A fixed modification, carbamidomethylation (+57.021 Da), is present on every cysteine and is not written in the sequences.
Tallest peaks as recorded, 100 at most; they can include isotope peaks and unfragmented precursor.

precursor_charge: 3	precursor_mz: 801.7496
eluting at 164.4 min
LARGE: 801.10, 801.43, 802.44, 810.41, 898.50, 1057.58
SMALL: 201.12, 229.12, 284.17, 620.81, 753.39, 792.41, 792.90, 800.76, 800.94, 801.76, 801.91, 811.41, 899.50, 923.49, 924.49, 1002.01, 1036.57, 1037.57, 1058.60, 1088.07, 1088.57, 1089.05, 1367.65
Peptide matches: {"VETATADALHCVVIIGGPLSDHK": "90%"}
Mods: only the fixed ones
Monoisotopic mass: 2402.2264 Da
Explained intensity: 32%
Bond coverage: 7 of 22
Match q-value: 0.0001
Organism: Pseudomonas putida
Residues the ladder does not order: V1-E2, T3-A4, T5-V13, G17-D21, H22-K23
Fragment assignments:
284.17  y2
753.39  y7
810.41  y8
923.49  y9
1036.57  y10
1002.01  y19^2+
1088.07  y21^2+
229.12  b2
1367.65  b13
792.41  y8-H2O
201.12  a2
811.41  y8 13C
924.49  y9 13C
1037.57  y10 13C
1088.57  y21^2+ 13C

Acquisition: The sample is from Pseudomonas putida KT2440. Sample conditions: strain: PaW85 (KT2440 isogenic); material: whole cells; genotype: wild type; medium: M9 glucose + casamino acids; time: mid-log phase. Digestion: trypsin. Run on LTQ Orbitrap XL.